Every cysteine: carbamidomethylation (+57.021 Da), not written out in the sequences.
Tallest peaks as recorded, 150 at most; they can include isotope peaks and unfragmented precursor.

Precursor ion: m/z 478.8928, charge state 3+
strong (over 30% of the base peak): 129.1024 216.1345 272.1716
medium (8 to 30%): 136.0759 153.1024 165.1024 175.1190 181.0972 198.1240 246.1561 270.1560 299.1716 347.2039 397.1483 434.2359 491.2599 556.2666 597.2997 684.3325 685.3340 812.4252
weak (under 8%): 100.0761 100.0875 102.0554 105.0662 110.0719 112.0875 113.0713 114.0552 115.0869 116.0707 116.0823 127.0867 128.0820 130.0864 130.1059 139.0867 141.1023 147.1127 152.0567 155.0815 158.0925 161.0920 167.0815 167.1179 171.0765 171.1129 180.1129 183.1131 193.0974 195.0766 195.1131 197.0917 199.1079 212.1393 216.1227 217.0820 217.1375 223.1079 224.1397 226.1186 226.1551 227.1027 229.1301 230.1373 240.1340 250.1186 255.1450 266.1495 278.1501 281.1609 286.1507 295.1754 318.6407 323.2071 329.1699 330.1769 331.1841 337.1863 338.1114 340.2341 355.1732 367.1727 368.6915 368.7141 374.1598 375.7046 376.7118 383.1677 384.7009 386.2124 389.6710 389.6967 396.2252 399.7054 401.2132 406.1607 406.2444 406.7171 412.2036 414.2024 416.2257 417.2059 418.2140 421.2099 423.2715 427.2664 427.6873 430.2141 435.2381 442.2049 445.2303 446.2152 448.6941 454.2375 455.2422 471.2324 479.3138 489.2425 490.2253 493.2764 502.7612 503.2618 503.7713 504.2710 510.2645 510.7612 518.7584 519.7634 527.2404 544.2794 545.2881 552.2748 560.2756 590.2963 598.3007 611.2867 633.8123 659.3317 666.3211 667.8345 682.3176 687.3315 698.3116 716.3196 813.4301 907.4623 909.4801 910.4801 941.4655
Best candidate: not identified

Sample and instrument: In terms of species, the sample is from Homo sapiens. The data come from Q Exactive HF.